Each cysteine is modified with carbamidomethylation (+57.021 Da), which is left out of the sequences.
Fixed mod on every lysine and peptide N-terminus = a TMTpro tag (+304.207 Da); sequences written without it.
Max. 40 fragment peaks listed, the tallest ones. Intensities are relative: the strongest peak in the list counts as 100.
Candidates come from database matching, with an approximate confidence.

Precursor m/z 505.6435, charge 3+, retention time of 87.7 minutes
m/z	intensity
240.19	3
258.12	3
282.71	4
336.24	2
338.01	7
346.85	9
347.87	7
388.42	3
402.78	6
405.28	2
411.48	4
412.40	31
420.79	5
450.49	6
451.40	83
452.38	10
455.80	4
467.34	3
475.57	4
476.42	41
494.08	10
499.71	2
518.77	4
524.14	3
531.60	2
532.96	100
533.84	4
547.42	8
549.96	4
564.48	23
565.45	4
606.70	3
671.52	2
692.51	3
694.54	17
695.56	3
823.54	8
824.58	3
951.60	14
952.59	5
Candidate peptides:
1) ELFEQLK	0.40
2) LFEEQLK	0.40
Observed mass: 1513.909 Da
Peak labels under the best match: 532.96: b6^2 | 451.40: y1 | 476.42: b5^2 | 412.40: b4^2 | 564.48: y2 | 694.54: b3 | 951.60: b5 | 452.38: y1 13C | 346.85: y3^2 | 547.42: b2 | 823.54: b4 | 952.59: b5 13C | 411.48: y4^2 | 565.45: y2 13C | 695.56: b3 13C | 467.34: b5-H2O^2 | 692.51: y3 | 824.58: b4 13C

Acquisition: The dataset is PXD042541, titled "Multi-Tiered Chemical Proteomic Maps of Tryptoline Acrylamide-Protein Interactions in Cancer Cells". The sample derives from Homo sapiens. The study maps protein targets of stereochemically defined, alkyne-tagged tryptoline acrylamide electrophiles (stereoprobes) in human cancer cells. It combines protein-directed and cysteine-directed activity-based protein profiling of compound-treated cells. Each run appears to combine several compound treatments in one multiplexed sample. Recorded for this sample: strain: Ramos; material: cells. Digestion of the proteins employed trypsin. Acquired with CID fragmentation. Expect fragment mass errors of up to 0.5 m/z.